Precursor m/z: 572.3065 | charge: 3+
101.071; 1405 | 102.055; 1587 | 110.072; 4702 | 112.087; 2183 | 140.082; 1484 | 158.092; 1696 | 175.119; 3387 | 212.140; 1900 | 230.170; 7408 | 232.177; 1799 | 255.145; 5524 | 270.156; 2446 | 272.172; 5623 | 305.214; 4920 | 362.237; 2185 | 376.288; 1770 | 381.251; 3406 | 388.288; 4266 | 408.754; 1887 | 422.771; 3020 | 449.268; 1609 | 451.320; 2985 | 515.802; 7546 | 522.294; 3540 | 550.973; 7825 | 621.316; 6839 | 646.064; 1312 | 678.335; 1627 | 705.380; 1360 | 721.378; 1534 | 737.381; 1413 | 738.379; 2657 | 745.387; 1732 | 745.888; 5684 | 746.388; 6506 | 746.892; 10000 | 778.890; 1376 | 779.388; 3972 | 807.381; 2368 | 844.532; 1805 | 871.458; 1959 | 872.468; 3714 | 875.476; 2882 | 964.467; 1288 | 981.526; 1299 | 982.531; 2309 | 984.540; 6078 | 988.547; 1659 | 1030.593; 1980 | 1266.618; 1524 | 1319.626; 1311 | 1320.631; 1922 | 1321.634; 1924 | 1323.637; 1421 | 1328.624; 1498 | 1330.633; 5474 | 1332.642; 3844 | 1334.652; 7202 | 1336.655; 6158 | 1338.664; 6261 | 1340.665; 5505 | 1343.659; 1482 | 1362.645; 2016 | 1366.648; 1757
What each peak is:
102.055 imm. E
112.087 imm. R-17
158.092 y1-17
175.119 y1
255.145 y2-17
272.172 y2
305.214 tag ion
362.237 b1
381.251 y4^2
449.268 b2
550.973 precursor-64^3
621.316 b4
678.335 b5
779.388 a6
807.381 b6
844.532 y5-64
1030.593 y7-64
1336.655 y10-17
Rank 1: [+304.2071]-GSGDGEM[+15.9949]GK[+304.2071]PR (0.99)
Elemental formula: C58[13C]14H121N17[15N]4O24S
Theoretical neutral mass: 1713.8965 Da
Error: +0.7 ppm
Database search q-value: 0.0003
Species: Homo sapiens
Measured neutral mass: 1713.898 Da
Residues whose order the peaks leave open: G3-D4, G8-K9

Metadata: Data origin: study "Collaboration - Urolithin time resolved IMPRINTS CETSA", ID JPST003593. This one is from Homo sapiens. The proteins underwent trypsin digestion. MS2 spectra: HCD, acquired on Q Exactive.